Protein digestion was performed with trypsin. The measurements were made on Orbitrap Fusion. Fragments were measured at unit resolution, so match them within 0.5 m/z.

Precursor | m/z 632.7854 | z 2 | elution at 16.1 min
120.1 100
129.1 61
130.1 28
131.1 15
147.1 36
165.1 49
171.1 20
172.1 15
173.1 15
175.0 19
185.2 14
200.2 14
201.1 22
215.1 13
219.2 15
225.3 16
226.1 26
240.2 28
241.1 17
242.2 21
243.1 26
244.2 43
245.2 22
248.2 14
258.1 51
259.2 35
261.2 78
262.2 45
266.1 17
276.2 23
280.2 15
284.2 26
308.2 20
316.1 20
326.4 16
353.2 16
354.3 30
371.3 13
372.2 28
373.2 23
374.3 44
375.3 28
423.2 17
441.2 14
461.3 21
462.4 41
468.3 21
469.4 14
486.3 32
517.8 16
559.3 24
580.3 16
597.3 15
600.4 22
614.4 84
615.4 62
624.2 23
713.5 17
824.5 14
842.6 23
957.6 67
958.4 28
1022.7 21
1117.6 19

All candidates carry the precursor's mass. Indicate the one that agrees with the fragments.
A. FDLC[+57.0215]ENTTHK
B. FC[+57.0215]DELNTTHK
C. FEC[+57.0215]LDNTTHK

Final answer: B, FC[+57.0215]DELNTTHK. Match counts for b and y ions: 6 for A, 11 for B and 6 for C.

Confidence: 99%
Matched peaks: {"147.1": "y1", "284.2": "y2", "486.3": "y4", "600.4": "y5", "713.5": "y6", "842.6": "y7", "957.6": "y8", "1117.6": "y9", "559.3": "y9^2+", "308.2": "b2", "423.2": "b3", "129.1": "y1-18", "266.1": "y2-18", "468.3": "y4-18", "824.5": "y7-18", "280.2": "a2", "958.4": "y8 iso1"}